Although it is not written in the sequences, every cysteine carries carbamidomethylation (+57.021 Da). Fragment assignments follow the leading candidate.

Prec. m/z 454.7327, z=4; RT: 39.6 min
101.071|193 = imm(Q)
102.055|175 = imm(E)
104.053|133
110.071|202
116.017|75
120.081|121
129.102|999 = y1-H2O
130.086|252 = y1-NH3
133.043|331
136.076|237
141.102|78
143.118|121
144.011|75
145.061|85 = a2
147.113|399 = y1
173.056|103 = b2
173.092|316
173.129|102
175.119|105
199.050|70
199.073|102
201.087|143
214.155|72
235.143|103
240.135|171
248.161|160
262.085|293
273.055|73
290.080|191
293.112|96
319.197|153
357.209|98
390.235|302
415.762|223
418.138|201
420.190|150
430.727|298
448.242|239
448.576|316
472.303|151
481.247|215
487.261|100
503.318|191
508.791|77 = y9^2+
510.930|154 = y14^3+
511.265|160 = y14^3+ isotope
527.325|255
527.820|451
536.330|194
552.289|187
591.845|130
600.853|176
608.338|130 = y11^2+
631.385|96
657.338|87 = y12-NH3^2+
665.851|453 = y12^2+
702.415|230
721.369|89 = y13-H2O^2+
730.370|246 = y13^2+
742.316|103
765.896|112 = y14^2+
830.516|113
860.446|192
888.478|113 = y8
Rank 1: DGLAEDAQKGGEEKLQK
Estimated probability: 99%
Elemental formula: C75H126N22O30 | Precursor mass error: +0.4 ppm | Matched intensity: 32% | Bonds covered: 8 of 16 | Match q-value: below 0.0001 | From protein: Ribosome-recycling factor (frr, A0A6N2VAX6) | Residues: 147-163
Looks chimeric with: CEQIKAQIAATK (3+), giving y2 248.161, b2 290.080, y3 319.197, y4 390.235, b3 418.138, y5 503.318, y7 702.415

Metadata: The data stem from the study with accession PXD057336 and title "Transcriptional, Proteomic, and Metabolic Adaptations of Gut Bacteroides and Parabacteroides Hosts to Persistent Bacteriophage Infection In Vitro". The proteins had been digested by trypsin. Data were collected with HCD fragmentation on Orbitrap Exploris 480.